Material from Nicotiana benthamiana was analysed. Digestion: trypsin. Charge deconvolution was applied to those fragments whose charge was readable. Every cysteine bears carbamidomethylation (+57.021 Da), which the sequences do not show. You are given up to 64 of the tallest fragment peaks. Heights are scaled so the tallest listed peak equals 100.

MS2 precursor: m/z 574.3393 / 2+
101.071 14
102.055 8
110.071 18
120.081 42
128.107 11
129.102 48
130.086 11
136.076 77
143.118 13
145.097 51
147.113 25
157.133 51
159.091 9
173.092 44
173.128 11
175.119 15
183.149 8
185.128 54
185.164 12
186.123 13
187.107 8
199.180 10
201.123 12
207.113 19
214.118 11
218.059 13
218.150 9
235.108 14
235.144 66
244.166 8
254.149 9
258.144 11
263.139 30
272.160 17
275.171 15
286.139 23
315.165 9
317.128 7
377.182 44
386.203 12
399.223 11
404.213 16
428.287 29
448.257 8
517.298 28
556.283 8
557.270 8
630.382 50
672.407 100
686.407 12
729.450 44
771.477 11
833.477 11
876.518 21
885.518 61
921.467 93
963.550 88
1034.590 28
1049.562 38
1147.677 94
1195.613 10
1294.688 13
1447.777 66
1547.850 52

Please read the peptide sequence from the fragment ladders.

For precursor m/z 574.3393 and charge 2+: neutral mass 1146.664 Da.

The y series goes from the C-terminus, and its starting value is water plus a proton (19.018):
y1 147.113: +128.095 = K
y2 275.171: +128.058 = Q
y3 404.213: +129.042 = E
y4 517.298: +113.085 = L/I
y5 630.382: +113.084 = L/I
y6 729.450: +99.068 = V
y7 876.518: +147.068 = F
y8 963.550: +87.032 = S
y9 1034.590: +71.040 = A
From the end of the y ladder to the whole peptide (MH+): 113.08 = L/I

b series from the N-terminal end, starting value H+ (1.007):
b2 185.128: +184.121 = possibly A + L/I (order not shown)
b3 272.160: +87.032 = S

LASFVILEQK matches; calculated mass 1146.665 Da. The mass differences alone cannot distinguish L from I.

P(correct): 99%
Fragment assignments: 147.113 y1 +K; 275.171 y2 +Q; 404.213 y3 +E; 517.298 y4 +L; 630.382 y5 +I; 729.450 y6 +V; 876.518 y7 +F; 963.550 y8 +S; 1034.590 y9 +A; 185.128 b2 +LA; 272.160 b3 +S; 129.102 y1-H2O; 130.086 y1-NH3; 258.144 y2-NH3; 386.203 y3-H2O; 254.149 b3-H2O; 157.133 a2; 244.166 a3; 1147.677 precursor; 101.071 immonium Q; 102.055 immonium E; 120.081 immonium F